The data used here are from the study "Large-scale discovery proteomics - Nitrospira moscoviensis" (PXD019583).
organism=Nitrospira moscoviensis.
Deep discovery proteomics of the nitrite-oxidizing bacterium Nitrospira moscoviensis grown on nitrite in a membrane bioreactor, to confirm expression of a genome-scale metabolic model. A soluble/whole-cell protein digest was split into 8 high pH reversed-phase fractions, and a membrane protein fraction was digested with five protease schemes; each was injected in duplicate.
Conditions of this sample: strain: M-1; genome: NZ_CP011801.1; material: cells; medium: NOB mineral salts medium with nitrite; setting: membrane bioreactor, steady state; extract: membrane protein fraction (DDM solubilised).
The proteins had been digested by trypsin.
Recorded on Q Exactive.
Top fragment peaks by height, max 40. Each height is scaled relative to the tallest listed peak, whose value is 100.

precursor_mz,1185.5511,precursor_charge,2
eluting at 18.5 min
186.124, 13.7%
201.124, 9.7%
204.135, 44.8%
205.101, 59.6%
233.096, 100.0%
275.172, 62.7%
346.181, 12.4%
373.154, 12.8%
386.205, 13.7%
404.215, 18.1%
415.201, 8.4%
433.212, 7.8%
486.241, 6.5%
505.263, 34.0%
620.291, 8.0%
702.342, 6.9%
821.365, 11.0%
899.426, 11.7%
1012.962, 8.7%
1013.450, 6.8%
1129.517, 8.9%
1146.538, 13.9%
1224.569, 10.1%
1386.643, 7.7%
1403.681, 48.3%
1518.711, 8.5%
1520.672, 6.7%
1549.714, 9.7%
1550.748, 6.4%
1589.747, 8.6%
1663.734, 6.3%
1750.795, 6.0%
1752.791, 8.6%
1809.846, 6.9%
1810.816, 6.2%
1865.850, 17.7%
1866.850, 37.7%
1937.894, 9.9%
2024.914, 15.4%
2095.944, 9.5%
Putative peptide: TMISAGGYADTRPVESNDTEAGK
How sure: 0.99
Chemical formula: C97H156N28O39S
Calculated mass: 2369.0805 Da
Bond coverage: 16 of 22
Organism: Nitrospira moscoviensis
Stretches of unproven order: T1-M2, T11-R12, P13-E15, S16-N17, G22-K23
Assignments: 204.135 = y2, 275.172 = y3, 404.215 = y4, 505.263 = y5, 620.291 = y6, 821.365 = y8, 1146.538 = y11, 1403.681 = y13, 702.342 = y13²⁺, 1518.711 = y14, 1589.747 = y15, 1752.791 = y16, 1809.846 = y17, 1866.850 = y18, 1937.894 = y19, 2024.914 = y20, 1012.962 = y20²⁺, 233.096 = b2, 346.181 = b3, 433.212 = b4, 1224.569 = b12, 1549.714 = b15, 1750.795 = b17, 1865.850 = b18, 2095.944 = b20, 186.124 = y2-H2O, 386.205 = y4-H2O, 1129.517 = y11-NH3, 1386.643 = y13-NH3, 415.201 = b4-H2O, 486.241 = b5-H2O, 205.101 = a2, 201.124 = int IS